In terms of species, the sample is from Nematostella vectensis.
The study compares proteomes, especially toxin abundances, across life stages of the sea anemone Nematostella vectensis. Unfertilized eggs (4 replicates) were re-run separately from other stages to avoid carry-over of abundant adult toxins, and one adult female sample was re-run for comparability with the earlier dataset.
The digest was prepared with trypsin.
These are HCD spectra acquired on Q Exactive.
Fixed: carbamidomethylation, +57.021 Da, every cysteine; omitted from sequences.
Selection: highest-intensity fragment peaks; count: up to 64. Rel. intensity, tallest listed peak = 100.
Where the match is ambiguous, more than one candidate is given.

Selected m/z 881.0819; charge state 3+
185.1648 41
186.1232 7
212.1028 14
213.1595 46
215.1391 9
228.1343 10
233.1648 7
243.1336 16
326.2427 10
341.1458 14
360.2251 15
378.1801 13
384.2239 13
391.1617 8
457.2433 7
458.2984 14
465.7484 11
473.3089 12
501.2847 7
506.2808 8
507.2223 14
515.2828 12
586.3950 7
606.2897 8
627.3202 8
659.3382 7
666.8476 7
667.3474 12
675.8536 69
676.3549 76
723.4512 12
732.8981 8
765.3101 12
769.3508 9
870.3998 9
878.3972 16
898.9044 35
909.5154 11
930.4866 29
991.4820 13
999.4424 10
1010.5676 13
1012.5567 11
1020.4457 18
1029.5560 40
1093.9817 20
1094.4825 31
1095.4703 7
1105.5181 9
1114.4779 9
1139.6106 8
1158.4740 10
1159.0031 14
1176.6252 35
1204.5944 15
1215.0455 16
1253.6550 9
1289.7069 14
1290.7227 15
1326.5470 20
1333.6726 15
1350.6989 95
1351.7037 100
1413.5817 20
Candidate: VLLEFGADPTGKSPDDETYVECAK (0.99)
Molecular formula: C115H177N27O42S | Error: -1.0 ppm | Matched intensity: 30% | Protein match: Myotrophin (NEMVEDRAFT_v1g236771, A7RZ60) | Residues: 95-118 | Organism: Nematostella vectensis
Fragment annotation: 213.1595 = b2, 185.1648 = a2, 898.9044 = y16++, 1094.4825 = y20++ isotope, 1093.9817 = y20++, 1326.5470 = y11, 1413.5817 = y12, 1020.4457 = y19++, 1215.0455 = y22++, 341.1458 = int. GADP, 507.2223 = y4, 378.1801 = y3, 384.2239 = int. PTGK, 326.2427 = b3, 999.4424 = y8, 769.3508 = y6, 870.3998 = y7, 1114.4779 = y9, 391.1617 = int. FGAD, 606.2897 = y5